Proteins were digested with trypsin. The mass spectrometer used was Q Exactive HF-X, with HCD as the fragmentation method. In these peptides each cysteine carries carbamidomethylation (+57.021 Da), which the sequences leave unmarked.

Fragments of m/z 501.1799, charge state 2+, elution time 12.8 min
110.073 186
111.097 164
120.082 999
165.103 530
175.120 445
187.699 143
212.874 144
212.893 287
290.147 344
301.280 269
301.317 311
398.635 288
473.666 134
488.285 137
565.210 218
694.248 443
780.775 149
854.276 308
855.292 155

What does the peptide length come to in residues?
7 residues.

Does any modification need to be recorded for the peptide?
None to report.

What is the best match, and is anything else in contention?
FCECDDR (prob. 99%)

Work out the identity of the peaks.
{"immonium F": 120.08, "y1+": 175.12, "y5+": 694.25, "y2+": 290.15, "y6+": 854.28, "y4+": 565.21, "y6+ isotope": 855.29}

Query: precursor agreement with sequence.
The theoretical m/z is 501.1762, which gives an error of +7.4 ppm.